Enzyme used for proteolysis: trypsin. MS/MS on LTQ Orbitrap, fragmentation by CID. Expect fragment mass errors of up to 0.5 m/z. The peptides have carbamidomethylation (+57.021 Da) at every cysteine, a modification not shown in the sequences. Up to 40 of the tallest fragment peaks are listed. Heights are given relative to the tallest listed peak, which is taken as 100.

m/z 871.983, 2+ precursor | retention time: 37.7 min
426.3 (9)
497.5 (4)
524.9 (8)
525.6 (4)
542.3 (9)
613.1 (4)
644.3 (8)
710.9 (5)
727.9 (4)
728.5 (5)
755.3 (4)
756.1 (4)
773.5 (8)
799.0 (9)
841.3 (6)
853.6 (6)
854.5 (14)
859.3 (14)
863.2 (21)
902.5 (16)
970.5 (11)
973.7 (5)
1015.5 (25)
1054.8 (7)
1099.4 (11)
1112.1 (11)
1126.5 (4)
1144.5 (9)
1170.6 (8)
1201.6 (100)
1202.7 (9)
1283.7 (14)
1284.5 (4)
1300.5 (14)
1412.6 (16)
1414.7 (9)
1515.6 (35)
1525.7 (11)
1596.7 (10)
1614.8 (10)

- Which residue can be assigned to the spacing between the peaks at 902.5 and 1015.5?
  The step is 113.0; leucine or isoleucine (L/I) has residue mass 113.1 and matches it.

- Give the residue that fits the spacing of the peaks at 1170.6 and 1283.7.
  Delta = 113.1; match: leucine or isoleucine (L/I) (residue mass 113.1).

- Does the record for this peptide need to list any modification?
  No, none to report.

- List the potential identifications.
  1. KVTNVGELEEALELAK (high)

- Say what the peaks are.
  644.3 [y6], 773.5 [y7], 902.5 [y8], 1015.5 [y9], 1144.5 [y10], 1201.6 [y11], 1300.5 [y12], 1414.7 [y13], 1515.6 [y14], 1614.8 [y15], 542.3 [b5], 728.5 [b7], 841.3 [b8], 970.5 [b9], 1099.4 [b10], 1170.6 [b11], 1283.7 [b12], 1412.6 [b13], 1525.7 [b14], 1596.7 [b15], 755.3 [y7-H2O], 1126.5 [y10-H2O], 426.3 [b4-NH3], 799.0 [b15^2 or y15-H2O^2], 863.2 [precursor-H2O^2], 1202.7 [y11 iso1], 1284.5 [b12 iso1]